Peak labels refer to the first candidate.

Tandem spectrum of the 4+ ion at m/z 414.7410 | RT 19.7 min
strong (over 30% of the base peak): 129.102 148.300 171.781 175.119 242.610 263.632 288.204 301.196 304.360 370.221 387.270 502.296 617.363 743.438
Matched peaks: 175.119 is y1 | 288.204 is y2 | 387.270 is y3 | 502.296 is y4 | 743.438 is y7 | 263.632 is b5-H2O++
Proposed peptide: QATKDAGKIAGLDVLR
Match confidence: high
Modified residues: none; Monoisotopic mass: 1654.9366 Da; Precursor mass error: -1.0 ppm; Bonds covered: 5 of 15; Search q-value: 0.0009; Protein's organism: Eubacterium maltosivorans; Stretches of unproven order: Q1-I9, A10-L12

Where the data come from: Sample species: Eubacterium maltosivorans. Sample details: material: cells; medium: basal medium with 2.5 g/L peptone and 2.5 g/L yeast extract; time: late exponential phase. The protease here was trypsin. Acquisition: HCD on Orbitrap Exploris 480.